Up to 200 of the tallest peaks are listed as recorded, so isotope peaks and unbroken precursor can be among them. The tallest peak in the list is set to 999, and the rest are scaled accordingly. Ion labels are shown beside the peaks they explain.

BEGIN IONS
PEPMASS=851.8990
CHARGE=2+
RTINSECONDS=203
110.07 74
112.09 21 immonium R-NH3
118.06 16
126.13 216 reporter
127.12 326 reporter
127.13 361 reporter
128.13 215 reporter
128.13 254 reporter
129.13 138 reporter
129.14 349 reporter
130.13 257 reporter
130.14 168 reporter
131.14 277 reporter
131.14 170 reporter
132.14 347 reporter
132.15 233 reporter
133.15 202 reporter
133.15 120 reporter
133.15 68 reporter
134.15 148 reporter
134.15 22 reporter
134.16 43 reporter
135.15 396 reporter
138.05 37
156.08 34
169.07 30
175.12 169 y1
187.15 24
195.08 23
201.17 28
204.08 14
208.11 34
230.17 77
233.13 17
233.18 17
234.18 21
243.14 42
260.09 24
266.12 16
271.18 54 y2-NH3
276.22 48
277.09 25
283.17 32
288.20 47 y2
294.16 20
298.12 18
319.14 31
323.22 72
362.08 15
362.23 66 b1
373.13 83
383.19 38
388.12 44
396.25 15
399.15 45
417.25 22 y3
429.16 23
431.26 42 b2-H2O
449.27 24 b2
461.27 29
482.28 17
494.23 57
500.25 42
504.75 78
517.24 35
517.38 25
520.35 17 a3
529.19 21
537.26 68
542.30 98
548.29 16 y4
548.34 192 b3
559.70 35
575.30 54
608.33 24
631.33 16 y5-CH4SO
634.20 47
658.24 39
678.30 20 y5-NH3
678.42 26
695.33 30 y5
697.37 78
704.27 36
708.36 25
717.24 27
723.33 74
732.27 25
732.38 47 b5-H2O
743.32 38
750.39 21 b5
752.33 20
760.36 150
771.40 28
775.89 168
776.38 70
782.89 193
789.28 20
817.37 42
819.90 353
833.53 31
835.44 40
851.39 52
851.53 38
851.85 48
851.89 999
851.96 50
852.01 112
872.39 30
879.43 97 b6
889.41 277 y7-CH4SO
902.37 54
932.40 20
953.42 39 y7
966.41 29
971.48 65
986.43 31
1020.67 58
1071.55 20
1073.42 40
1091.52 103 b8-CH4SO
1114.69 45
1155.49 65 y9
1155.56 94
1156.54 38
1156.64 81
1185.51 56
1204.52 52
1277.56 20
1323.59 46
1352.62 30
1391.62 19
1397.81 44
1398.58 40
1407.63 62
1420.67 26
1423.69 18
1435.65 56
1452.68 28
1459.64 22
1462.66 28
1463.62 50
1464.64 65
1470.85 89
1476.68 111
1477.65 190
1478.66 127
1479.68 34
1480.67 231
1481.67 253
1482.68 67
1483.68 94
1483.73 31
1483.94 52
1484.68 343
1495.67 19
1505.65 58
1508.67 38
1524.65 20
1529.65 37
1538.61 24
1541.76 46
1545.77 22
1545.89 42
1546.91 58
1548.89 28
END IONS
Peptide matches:
  (tmtpro)-GSVSDEEM(ox)MELR (weak, 50%)
  (tmtpro)-GSVSDEEMM(ox)ELR (very weak, 35%)
Protein match: Plastin-2 (LCP1, P13796) | Neutral mass: 1701.783 Da

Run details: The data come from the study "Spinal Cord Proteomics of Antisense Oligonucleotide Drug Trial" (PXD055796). organism=Homo sapiens. The sample: run type: fraction series; material: spinal cord tissue; extract: high-pH reversed-phase peptide fraction; fraction: 28. Proteolysis was carried out with trypsin. Fragmentation: HCD; instrument: Orbitrap Astral.